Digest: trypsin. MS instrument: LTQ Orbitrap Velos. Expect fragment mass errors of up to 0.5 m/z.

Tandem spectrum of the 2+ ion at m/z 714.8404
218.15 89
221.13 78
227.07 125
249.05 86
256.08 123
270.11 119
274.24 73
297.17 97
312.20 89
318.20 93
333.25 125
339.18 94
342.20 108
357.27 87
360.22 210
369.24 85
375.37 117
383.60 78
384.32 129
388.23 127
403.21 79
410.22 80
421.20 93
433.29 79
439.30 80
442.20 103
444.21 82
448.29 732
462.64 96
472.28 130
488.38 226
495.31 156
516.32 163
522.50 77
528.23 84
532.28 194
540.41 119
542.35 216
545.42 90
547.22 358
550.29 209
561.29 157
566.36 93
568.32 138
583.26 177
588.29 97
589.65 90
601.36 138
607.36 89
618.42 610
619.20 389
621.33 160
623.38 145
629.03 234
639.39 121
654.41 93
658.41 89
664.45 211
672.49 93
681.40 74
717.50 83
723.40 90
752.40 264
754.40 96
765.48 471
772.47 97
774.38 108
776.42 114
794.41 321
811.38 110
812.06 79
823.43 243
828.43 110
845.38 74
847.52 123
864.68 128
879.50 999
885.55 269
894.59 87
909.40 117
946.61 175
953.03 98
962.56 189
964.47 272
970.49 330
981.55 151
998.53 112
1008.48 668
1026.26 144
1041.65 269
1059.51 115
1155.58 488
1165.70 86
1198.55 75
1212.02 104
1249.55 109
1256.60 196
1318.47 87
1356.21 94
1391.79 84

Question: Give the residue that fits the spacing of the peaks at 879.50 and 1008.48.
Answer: Here the gap is 128.98, a match for glutamate (E) with its residue mass of 129.04.

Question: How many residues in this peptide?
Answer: 13 residues in total.

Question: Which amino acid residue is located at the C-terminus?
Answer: Lysine (K).

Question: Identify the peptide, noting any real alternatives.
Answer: ATTFENFAVDDAK, near certain

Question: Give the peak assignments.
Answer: 218.15: y(2), 274.24: b(3), 333.25: y(3), 383.60: y(7)²⁺, 403.21: b(4)-H2O, 421.20: b(4), 448.29: y(4), 522.50: a(5), 532.28: b(5)-H2O, 547.22: y(5), 550.29: b(5), 601.36: y(6)-NH3, 618.42: y(6), 629.03: y(11)²⁺, 664.45: b(6), 765.48: y(7), 794.41: b(7)-NH3, 811.38: b(7), 879.50: y(8), 964.47: b(9)-NH3, 981.55: b(9), 1008.48: y(9), 1155.58: y(10), 1256.60: y(11)

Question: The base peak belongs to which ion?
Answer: m/z 879.50 represents y(8), namely the last 8 residues (NFAVDDAK), charge 1+.

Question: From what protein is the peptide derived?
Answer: Adenylosuccinate lyase (ASL, A7LBL3), residues 95 to 107.

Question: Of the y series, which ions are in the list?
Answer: y2, y3, y4, y5, y6, y7, y8, y9, y10 and y11.